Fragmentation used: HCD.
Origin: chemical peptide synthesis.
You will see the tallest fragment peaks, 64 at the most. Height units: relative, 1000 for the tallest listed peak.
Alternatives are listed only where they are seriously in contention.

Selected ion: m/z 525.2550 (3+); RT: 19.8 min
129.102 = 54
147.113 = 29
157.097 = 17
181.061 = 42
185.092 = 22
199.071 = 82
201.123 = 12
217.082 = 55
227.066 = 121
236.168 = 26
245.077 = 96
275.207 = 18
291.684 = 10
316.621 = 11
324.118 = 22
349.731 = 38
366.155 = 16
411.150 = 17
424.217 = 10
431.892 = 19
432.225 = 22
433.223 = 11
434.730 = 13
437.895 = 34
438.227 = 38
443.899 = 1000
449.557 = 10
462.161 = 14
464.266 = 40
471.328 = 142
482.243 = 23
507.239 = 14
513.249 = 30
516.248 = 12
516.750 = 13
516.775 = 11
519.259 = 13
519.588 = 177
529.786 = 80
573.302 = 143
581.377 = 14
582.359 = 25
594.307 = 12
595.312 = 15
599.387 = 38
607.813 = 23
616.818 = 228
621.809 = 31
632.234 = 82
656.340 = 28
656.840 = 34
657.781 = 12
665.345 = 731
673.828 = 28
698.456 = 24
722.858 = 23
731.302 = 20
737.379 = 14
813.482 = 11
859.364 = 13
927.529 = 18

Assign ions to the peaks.
129.102 [y1-H2O], 147.113 [y1], 157.097 [int. PS-CO], 185.092 [int. PS], 217.082 [a2], 227.066 [b2-H2O], 236.168 [y4^2], 245.077 [b2], 275.207 [y2], 291.684 [y5-NH3^2], 324.118 [b3-H2O], 349.731 [y6^2], 411.150 [b4-H2O], 443.899 [y12^3], 464.266 [y8^2], 471.328 [y4], 482.243 [y13^3], 529.786 [y9^2], 573.302 [y10^2], 582.359 [y5-NH3], 599.387 [y5], 607.813 [y11-H2O^2], 616.818 [y11^2], 632.234 [int. PSSMND], 656.340 [y12-H2O^2], 656.840 [y12-H2O^2+i], 665.345 [y12^2], 698.456 [y6], 722.858 [y13^2], 813.482 [y7], 927.529 [y8]

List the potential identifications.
{"EDPSSMNDVQPVKK": 0.99}